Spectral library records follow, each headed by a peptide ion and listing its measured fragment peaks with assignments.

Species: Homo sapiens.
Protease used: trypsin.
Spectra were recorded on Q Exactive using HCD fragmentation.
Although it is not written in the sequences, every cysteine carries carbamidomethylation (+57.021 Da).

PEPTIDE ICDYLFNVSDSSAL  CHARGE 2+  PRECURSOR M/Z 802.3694
120.081 → 1000 <Imm-F>
129.102 → 859
132.102 → 400 <y_1>
133.043 → 188 <Imm-C(cam)>
133.061 → 316
136.076 → 428 <Imm-Y>
147.113 → 169
157.061 → 144
159.076 → 306
169.134 → 160
186.124 → 149
199.108 → 307
203.066 → 335
203.139 → 604 <y_2>
214.118 → 186
226.155 → 225
227.102 → 664
228.097 → 190
233.165 → 176
244.166 → 494
261.160 → 151
262.118 → 249
272.088 → 276 <int. SDS-18>
274.122 → 375 <b_2>
276.065 → 453
277.155 → 150
290.098 → 210 <int. SDS>
323.207 → 212
326.171 → 318
341.109 → 266
343.121 → 178
359.119 → 258
389.147 → 592 <b_3>
392.181 → 209 <int. DYL>
412.145 → 215
413.202 → 144
430.157 → 466
439.128 → 577 <int. CDY>
448.167 → 413
463.707 → 173
513.242 → 377
524.217 → 371 <a_4>
552.212 → 882 <b_4>
572.226 → 177
579.262 → 375 <y_6>
637.303 → 257 <a_5>
665.295 → 564 <b_5>
678.326 → 159 <y_7>
699.278 → 379
746.371 → 145
784.370 → 158 <a_6>
812.363 → 484 <b_6>
824.507 → 585
885.841 → 144
898.039 → 166
898.548 → 240
909.379 → 245 <b_7-17>
912.386 → 208
926.408 → 842 <b_7>
991.371 → 171
1005.516 → 177
1008.444 → 253 <b_8-17>
1025.477 → 680 <b_8>
1028.122 → 241
Assignment confidence: secure

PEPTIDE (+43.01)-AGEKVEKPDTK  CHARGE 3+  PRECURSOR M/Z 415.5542
86.097 → 216
87.056 → 195 <a_1>
101.071 → 65
101.108 → 38 <Imm-K>
102.055 → 78 <Imm-E>
110.072 → 39
115.050 → 216 <b_1>
120.081 → 63
129.066 → 82
129.102 → 1000 <y_1-18>
130.086 → 86 <y_1-17>
136.076 → 155
147.113 → 136 <y_1>
175.119 → 58
187.071 → 36 <int. GE>
204.134 → 87
212.139 → 37
213.088 → 85 <int. PD>
230.150 → 87 <y_2-18>
230.624 → 127 <y_4^2>
234.176 → 44
240.134 → 89 <int. EK-18>
248.160 → 595 <y_2>
258.145 → 37 <int. EK>
315.166 → 42 <int. GEK>
349.203 → 67
377.538 → 36 <y_10^3>
395.217 → 39
395.546 → 46
398.286 → 35
401.219 → 518
408.895 → 49
409.880 → 157 <p-17^3>
423.205 → 36
442.229 → 59 <y_4-18>
459.237 → 40
460.241 → 298 <y_4>
472.775 → 65 <y_8^2>
477.748 → 248
485.267 → 39
490.738 → 49 <b_9-17^2>
499.252 → 111 <b_9^2>
500.268 → 37
506.255 → 67
508.779 → 148
528.284 → 45 <b_5>
530.788 → 37
537.290 → 79 <y_9^2>
543.284 → 86
546.290 → 60
556.804 → 62 <y_10-18^2>
565.806 → 481 <y_10^2>
569.297 → 36
588.341 → 46 <y_5>
589.332 → 35
614.313 → 170
657.322 → 34 <b_6>
671.373 → 63
697.386 → 45
717.374 → 71 <y_6>
748.352 → 34
816.447 → 84 <y_7>
883.449 → 81
917.475 → 49
Assignment confidence: probable